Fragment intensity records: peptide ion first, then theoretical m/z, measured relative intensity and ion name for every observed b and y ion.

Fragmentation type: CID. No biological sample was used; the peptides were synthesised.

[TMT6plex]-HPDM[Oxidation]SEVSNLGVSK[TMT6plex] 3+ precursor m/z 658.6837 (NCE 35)
367.229	3 b1
376.276	20 y1
463.308	60 y2
464.282	21 b2
467.282	1 y7(2+)
471.713	4 b6(2+)
521.247	11 b7(2+)
562.376	15 y3
564.763	4 b8(2+)
579.309	1 b3
619.398	58 y4
621.785	16 b9(2+)
678.327	100 b10(2+)
698.371	4 y11(2+)
706.838	40 b11(2+)
732.482	5 y5
756.372	81 b12(2+)
799.888	32 b13(2+)
804.411	2 y13(2+)
846.525	2 y6
933.557	3 y7
942.419	2 b6
1041.487	2 b7
1161.668	2 y9

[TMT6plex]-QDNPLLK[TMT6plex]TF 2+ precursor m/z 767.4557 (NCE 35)
358.229	14 b1
473.256	100 b2
474.310	13 y6(2+)
587.299	38 b3
588.845	10 y8(2+)
624.392	28 y3
634.392	87 b7(2+)
684.351	48 b4
737.476	20 y4
797.435	17 b5
850.560	5 y5
910.520	24 b6
947.613	50 y6
1061.656	88 y7
1176.683	19 y8

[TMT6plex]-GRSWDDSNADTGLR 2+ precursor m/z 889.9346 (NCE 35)
345.224	1 y3
443.293	4 b2
446.272	82 y4
530.325	1 b3
561.299	2 y5
574.270	2 b8(2+)
609.789	1 b9(2+)
632.336	2 y6
667.302	11 b10(2+)
716.404	4 b4
717.826	4 b11(2+)
746.379	7 y7
802.879	7 b13(2+)
831.431	93 b5
833.411	100 y8
946.458	89 b6
948.438	80 y9
1063.465	3 y10
1147.533	2 b8
1218.570	3 b9
1249.544	3 y11
1333.597	78 b10
1336.576	7 y12
1604.750	5 b13

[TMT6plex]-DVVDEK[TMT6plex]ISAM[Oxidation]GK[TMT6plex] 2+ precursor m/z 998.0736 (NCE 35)
345.197	11 b1
376.276	5 y1
433.297	11 y2
444.266	9 b2
543.334	12 b3
572.834	15 b6(2+)
580.333	5 y3
604.875	13 y7(2+)
629.376	4 b7(2+)
651.370	6 y4
658.361	100 b4
669.397	56 y8(2+)
672.892	3 b8(2+)
708.411	2 b9(2+)
726.910	8 y9(2+)
738.402	21 y5
776.444	4 y10(2+)
781.929	2 b10(2+)
787.404	32 b5
810.439	2 b11(2+)
825.979	86 y11(2+)
851.486	15 y6
1144.661	29 b6
1208.744	11 y7
1257.745	30 b7
1337.786	42 y8
1344.777	7 b8
1415.815	13 b9
1452.813	9 y9
1551.882	6 y10
1562.850	6 b10
1619.871	3 b11
1650.950	6 y11

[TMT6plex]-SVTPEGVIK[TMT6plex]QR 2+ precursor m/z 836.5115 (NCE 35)
303.178	1 y2
317.202	20 b1
416.271	28 b2
465.308	5 y6(2+)
517.318	44 b3
578.356	8 y8(2+)
628.880	6 y9(2+)
660.435	8 y3
678.414	5 y10(2+)
685.426	8 b9(2+)
743.414	30 b5
749.456	15 b10(2+)
773.519	10 y4
800.435	7 b6
872.588	3 y5
899.504	7 b7
929.609	46 y6
1012.588	7 b8
1058.652	5 y7
1155.705	100 y8
1256.752	34 y9
1355.821	14 y10
1369.846	3 b9
1497.904	12 b10

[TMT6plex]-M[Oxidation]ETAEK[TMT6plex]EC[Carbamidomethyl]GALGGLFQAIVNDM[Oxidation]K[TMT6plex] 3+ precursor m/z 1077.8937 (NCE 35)
376.276	5 y1
523.311	11 y2
638.338	3 y3
752.381	13 y4
791.386	8 b10(2+)
847.928	11 b11(2+)
851.449	13 y5
876.439	5 b12(2+)
904.950	3 b13(2+)
961.492	18 b14(2+)
964.534	11 y6
1034.524	5 y17(2+)
1035.571	100 y7
1099.055	13 b16(2+)
1134.574	8 b17(2+)
1163.629	5 y8
1164.633	5 b6
1191.116	21 b18(2+)
1213.153	5 y18(2+)
1240.650	18 b19(2+)
1297.672	8 b20(2+)
1310.698	8 y9
1313.193	3 y20(2+)
1355.185	24 b21(2+)
1363.717	5 y21(2+)
1428.703	5 b22(2+)
1537.825	11 y12

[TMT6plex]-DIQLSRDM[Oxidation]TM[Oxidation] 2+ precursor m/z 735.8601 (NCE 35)
345.197	56 b1
414.136	6 y3
458.281	28 b2
471.782	11 b6(2+)
529.163	100 y4
586.340	33 b3
602.813	22 b8(2+)
653.337	56 b9(2+)
685.264	17 y5
699.424	28 b4
772.296	11 y6
786.456	11 b5
885.380	17 y7
1013.439	17 y8
1057.584	22 b7
1126.523	33 y9

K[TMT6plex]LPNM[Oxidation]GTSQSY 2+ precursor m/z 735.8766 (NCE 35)
269.113	5 y2
397.172	5 y3
443.755	11 b6(2+)
471.349	92 b2
484.204	6 y4
494.278	4 b7(2+)
537.794	8 b8(2+)
585.251	8 y5
601.824	42 b9(2+)
642.273	6 y6
645.340	87 b10(2+)
682.445	13 b4
789.308	7 y7
829.480	11 b5
886.502	4 b6
903.351	2 y8
987.549	19 b7
1000.404	100 y9
1074.582	13 b8
1202.640	5 b9

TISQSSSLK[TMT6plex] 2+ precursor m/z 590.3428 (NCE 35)
215.139	7 b2
302.171	3 b3
375.732	10 y5(2+)
376.276	100 y1
430.230	16 b4
439.761	7 y6(2+)
483.277	79 y7(2+)
489.360	49 y2
517.262	17 b5
539.819	6 y8(2+)
604.294	5 b6
663.424	35 y4
691.326	10 b7
750.456	37 y5
804.410	19 b8
878.514	9 y6
965.547	25 y7